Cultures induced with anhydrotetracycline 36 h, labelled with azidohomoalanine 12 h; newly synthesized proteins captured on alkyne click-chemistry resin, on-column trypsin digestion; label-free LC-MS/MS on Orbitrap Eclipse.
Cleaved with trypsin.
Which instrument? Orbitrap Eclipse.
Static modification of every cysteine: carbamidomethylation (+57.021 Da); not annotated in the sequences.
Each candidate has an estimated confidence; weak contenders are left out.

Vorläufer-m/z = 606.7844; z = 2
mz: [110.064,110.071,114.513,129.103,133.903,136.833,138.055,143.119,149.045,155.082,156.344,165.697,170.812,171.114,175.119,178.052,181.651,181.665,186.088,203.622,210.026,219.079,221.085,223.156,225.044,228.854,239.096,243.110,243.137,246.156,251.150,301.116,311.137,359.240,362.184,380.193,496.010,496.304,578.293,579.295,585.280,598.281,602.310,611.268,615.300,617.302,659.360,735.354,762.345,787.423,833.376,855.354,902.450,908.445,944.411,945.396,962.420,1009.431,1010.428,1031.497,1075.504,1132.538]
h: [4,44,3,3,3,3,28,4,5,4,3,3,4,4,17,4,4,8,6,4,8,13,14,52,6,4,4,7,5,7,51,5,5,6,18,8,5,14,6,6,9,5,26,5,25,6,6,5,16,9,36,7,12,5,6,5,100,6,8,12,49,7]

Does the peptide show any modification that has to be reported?
Modifications to report: none.

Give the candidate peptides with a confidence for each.
HLEACPGCLR - almost certain

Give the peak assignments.
175.119 y1, 602.310 y5, 762.345 y6, 833.376 y7, 962.420 y8, 1075.504 y9, 251.150 b2, 380.193 b3, 611.268 b5, 585.280 y5-NH3, 944.411 y8-H2O, 945.396 y8-NH3, 362.184 b3-H2O, 223.156 a2, 155.082 int(PG), 243.137 int(LE), 110.071 immonium H
Probably co-isolated: AM[Oxidation]ANGEPTEDQYHIAR [z=3] - 219.079 b2, 246.156 y2, 359.240 y3, 659.360 y5, 787.423 y6, 902.450 y7, 1031.497 y8, 1132.538 y9